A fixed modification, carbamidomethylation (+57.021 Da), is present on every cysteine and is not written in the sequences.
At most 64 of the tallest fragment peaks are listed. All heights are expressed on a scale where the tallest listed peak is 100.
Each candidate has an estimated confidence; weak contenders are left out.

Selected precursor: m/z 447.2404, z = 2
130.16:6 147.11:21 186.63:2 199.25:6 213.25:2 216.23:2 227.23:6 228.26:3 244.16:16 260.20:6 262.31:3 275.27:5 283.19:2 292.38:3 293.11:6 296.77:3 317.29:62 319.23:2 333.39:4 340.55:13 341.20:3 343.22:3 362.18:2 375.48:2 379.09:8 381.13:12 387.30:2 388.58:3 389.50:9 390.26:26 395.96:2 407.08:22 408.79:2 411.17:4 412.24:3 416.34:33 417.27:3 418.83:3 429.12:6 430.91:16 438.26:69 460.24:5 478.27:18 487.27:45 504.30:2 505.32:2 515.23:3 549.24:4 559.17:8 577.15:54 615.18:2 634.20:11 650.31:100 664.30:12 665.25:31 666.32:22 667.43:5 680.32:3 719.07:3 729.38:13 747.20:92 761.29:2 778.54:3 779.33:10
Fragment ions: 147.11 (y1 +K), 260.20 (y2 +I), 317.29 (y3 +G), 416.34 (y4 +V), 487.27 (y5 +A), 650.31 (y6 +Y), 779.33 (y7 +E), 390.26 (y7++), 418.83 (y8++ +G), 407.08 (b4), 478.27 (b5 +A), 577.15 (b6 +V), 634.20 (b7 +G), 747.20 (b8 +I), 761.29 (y7-H2O), 381.13 (y7-H2O++), 460.24 (b5-H2O), 559.17 (b6-H2O), 729.38 (b8-H2O), 379.09 (a4), 549.24 (a6), 244.16 (b3 or y5++), 438.26 (parent-H2O++), 417.27 (y4 isotope)
Best candidate: GGEYAVGIK (confidence 0.99)
Molecular formula: C40H64N10O13; Intensity explained: 75%; Bonds covered: 8 of 8; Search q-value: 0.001; Order not fixed by the main ion series: none

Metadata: Organism: Oryza sativa. Experimental condition: material: undifferentiated cultured cells; extract: tryptic digest; fraction: IEF fraction 4. The proteins underwent trypsin digestion. The experiment used LTQ Orbitrap as its mass spectrometer. Fragments were measured at unit resolution, so match them within 0.5 m/z.